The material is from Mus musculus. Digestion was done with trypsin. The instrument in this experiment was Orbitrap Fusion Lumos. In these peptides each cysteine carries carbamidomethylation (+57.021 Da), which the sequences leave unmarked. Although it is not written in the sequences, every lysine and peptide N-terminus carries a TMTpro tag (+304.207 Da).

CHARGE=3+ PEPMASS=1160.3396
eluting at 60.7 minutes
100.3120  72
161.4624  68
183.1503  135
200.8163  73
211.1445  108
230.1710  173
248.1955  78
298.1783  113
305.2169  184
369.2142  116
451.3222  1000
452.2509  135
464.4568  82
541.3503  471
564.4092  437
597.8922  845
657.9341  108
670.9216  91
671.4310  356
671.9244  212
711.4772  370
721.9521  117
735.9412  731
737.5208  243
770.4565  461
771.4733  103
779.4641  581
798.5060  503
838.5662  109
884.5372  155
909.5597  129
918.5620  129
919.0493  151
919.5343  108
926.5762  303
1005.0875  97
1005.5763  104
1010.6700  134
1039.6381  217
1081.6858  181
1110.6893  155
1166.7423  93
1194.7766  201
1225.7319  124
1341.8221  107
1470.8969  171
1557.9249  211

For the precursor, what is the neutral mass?
Neutral mass: 3477.997 Da; formula: (m/z − 1.00728) × 3.

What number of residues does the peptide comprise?
Its length is 24 residues.

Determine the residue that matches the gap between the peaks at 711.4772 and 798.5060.
A gap of 87.0288 fits serine (S), residue mass 87.0320.

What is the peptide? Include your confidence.
KTATALFESPLSATVQDALQSFLK, confident

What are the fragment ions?
183.1503 PL-CO internal, 211.1445 PL internal, 298.1783 SPL internal, 305.2169 intact tag, 369.2142 PLSA internal, 451.3222 y1, 541.3503 b5++, 564.4092 y2, 597.8922 b6++, 671.4310 b7++, 711.4772 y3, 735.9412 b8++, 737.5208 b1, 770.4565 b9-H2O++, 779.4641 b9++, 798.5060 y4, 838.5662 b2, 884.5372 b11++, 909.5597 y5-NH3, 919.0493 b12-H2O++, 919.5343 b12-NH3++, 926.5762 y5, 1005.0875 b14-H2O++, 1005.5763 b14-NH3++, 1010.6700 b4, 1039.6381 y6, 1081.6858 b5, 1110.6893 y7, 1194.7766 b6, 1225.7319 y8, 1341.8221 b7, 1470.8969 b8, 1557.9249 b9

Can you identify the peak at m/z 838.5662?
It is b2 at m/z 838.5662: the first 2 residues (KT), charge 1+.

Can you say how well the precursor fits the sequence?
Calculated m/z 1160.3374 implies an error of +1.9 ppm.

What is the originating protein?
Regulator of microtubule dynamics protein 3 (Rmdn3, Q3UJU9), residues 386 to 409.